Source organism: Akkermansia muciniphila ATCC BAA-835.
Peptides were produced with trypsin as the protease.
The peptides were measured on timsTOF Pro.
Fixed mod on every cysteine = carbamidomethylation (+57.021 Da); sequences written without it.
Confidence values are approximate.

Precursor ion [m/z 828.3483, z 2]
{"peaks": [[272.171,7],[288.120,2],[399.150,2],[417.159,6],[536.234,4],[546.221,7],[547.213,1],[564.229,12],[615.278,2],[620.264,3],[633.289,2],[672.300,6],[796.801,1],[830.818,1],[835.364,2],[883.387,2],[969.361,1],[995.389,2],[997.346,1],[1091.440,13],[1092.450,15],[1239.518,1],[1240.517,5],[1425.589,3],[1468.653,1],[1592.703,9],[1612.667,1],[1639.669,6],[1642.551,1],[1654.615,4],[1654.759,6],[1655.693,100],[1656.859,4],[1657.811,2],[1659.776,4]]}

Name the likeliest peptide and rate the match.
TEGEFPCYGNNDPR
Conf.: 90%
Competing matches: none

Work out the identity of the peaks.
272.171 is y2 | 288.120 is b3 | 399.150 is b4-H2O | 417.159 is b4 | 536.234 is a5 | 546.221 is b5-H2O | 564.229 is b5 | 615.278 is y5 | 620.264 is y10²⁺ | 672.300 is y6 | 835.364 is y7 | 995.389 is y8 | 1092.450 is y9 | 1239.518 is y10 | 1425.589 is y12